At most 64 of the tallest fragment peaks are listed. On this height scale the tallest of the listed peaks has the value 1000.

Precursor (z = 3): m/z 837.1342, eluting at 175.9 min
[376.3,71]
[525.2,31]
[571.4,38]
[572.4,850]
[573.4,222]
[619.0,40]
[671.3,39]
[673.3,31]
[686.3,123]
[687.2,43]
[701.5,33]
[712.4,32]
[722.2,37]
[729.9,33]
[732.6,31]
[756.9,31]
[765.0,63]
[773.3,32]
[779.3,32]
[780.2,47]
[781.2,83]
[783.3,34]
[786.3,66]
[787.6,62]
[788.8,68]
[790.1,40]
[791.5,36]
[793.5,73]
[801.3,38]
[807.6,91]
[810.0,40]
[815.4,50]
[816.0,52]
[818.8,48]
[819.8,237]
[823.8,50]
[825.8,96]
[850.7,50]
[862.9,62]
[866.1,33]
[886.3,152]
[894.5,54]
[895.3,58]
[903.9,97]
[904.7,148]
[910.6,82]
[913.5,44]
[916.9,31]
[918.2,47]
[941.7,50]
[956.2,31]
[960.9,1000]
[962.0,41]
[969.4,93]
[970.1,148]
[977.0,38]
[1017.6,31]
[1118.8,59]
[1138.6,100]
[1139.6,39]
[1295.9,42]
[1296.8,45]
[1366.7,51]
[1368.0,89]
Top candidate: [+229.1629]-ETFGQ[+0.9840]TPFPMPLFTLPVK[+229.1629]
Assignment confidence: 60%
Other candidates: something unlisted (40%)
Annotated peaks:
376.3 y1
572.4 y3
686.3 y10++
793.5 b5
894.5 b6
1138.6 b8
1366.7 b10
969.4 b15++
903.9 b14-H2O++
960.9 b15-H2O++
573.4 y3 isotope
1139.6 b8 isotope

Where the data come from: The specimen is from Paratrimastix pyriformis. Conditions of this sample: material: cells; tmt channels: differential centrifugation subcellular fractions (LOPIT). The protease here was trypsin. The mass spectrometer used was Orbitrap Fusion, with CID as the fragmentation method. Low-resolution MS/MS; allow 0.5 m/z on fragment masses.